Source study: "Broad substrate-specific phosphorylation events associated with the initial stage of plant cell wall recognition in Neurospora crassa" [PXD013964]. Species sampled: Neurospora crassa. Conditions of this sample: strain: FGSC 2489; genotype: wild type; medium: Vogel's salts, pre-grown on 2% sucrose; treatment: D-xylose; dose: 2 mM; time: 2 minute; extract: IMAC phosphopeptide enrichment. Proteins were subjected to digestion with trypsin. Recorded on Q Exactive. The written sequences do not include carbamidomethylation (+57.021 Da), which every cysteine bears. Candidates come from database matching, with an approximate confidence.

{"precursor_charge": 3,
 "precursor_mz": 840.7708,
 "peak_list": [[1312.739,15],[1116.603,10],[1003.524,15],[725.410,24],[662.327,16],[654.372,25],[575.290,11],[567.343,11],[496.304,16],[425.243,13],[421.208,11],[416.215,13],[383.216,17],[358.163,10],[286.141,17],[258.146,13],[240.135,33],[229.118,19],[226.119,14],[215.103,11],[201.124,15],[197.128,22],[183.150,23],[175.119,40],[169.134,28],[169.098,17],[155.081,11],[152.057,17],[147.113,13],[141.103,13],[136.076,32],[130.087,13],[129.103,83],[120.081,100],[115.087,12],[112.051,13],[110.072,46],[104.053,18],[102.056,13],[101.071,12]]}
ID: EKYVSGAATETAPVIDLLSHGYAK, probability 90%
Mods: none
Chemical formula: C113H178N28O37
Calculated monoisotopic mass: 2519.2908 Da
Mass error: -0.1 ppm
Protein match: Large ribosomal subunit protein uL15 (rpl-28, P08978)
Species: Neurospora crassa
Fragment annotation: a1 at 102.056, imm(H) at 110.072, y1-H2O at 129.103, y1-NH3 at 130.087, imm(Y) at 136.076, y1 at 147.113, y2-NH3 at 201.124, b2-H2O at 240.135, b2 at 258.146, b3 at 421.208, internal PVID at 425.243, y5 at 575.290, y6 at 662.327, y9 at 1003.524, y10 at 1116.603, y12 at 1312.739